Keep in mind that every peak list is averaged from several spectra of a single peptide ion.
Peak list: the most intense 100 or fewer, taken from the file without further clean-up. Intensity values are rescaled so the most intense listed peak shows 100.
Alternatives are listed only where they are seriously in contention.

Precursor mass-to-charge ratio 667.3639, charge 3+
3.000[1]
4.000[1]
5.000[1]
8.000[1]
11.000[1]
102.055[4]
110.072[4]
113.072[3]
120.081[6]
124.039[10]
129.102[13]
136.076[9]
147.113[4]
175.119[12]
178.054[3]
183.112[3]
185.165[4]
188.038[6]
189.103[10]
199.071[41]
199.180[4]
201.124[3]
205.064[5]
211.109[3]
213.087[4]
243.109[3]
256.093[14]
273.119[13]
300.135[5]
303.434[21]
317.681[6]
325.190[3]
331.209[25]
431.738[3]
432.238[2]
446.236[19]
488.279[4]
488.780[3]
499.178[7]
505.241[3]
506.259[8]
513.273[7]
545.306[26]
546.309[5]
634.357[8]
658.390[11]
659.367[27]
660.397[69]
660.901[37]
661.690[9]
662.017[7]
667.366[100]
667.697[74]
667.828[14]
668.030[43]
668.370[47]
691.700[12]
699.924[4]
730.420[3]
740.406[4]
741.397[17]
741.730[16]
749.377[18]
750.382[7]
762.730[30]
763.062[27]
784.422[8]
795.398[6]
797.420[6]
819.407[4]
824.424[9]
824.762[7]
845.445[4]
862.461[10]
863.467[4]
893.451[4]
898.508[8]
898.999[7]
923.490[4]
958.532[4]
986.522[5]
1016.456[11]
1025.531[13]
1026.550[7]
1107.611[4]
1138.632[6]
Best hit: NQLRLN[Deamidated]GVELLDKETTR
Reliability: 0.80
Alternative assignments: N[Deamidated]QLRLNGVELLDKETTR (prob. 0.20)
The fragments leave the site open.
Protein match: LPS-assembly lipoprotein LptE (lptE, P0ADC1) | Residues: 53-69 | Organism: Escherichia coli
Peak annotations, taking the likeliest candidate: parent+++ = 667.366, parent+++ 13C = 667.697, parent+++ 13C3 = 668.370, parent+++ 13C2 = 668.030, y6+ = 749.377, b9+ = 1025.531, y1+ = 175.119, y7+ = 862.461, parent-NH3+++ = 661.690, y4+ = 506.259, y5+ = 634.357, y6+ 13C = 750.382, b9++ = 513.273, b9+ 13C = 1026.550, parent-NH3+++ 13C = 662.017, y5++ = 317.681, b7+ = 797.420, b10+ = 1138.632, b6+ = 740.406, y7+ 13C = 863.467, y8-NH3+ = 958.532, y7-NH3+ = 845.445, y8++ = 488.279, E immonium = 102.055, y8++ 13C = 488.780, y7++ = 431.738, b2+ = 243.109, y7++ 13C = 432.238

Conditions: Origin (species): Escherichia coli. Fragmented by HCD.